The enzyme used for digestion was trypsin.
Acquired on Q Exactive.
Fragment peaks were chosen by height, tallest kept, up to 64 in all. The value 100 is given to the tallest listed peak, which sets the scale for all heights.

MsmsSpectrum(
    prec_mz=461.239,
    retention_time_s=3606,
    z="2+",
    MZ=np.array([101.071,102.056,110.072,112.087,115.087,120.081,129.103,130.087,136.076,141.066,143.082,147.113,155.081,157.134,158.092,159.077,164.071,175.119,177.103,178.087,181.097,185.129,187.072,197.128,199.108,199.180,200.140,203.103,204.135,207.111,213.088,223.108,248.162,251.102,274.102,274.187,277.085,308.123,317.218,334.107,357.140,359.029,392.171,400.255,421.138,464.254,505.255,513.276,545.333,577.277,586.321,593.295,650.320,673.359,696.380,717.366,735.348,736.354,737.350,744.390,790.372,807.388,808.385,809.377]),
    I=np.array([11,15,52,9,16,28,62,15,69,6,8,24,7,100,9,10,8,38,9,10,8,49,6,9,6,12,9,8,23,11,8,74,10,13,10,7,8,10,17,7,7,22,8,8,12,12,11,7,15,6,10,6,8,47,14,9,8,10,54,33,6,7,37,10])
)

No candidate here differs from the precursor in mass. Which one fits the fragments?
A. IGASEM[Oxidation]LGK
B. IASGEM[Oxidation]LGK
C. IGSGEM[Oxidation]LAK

B, that is, IASGEM[Oxidation]LGK. Series b and y, matched ions: 6 for A, 9 for B and 2 for C.

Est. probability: 99%
Fragment assignments:
  157.134 a2
  129.103 y1-H2O
  737.350 y7
  185.129 b2
  808.385 y8
  744.390 y8-CH4SO
  147.113 y1
  204.135 y2
  317.218 y3
  102.056 Imm-E
  130.087 y1-NH3
  464.254 y4
  421.138 int. SGEM[Oxidation]
  274.102 int. SGE
  586.321 y6-CH4SO
  400.255 y4-CH4SO
  650.320 y6
  334.107 int. GEM[Oxidation]
  790.372 y8-H2O
  593.295 y5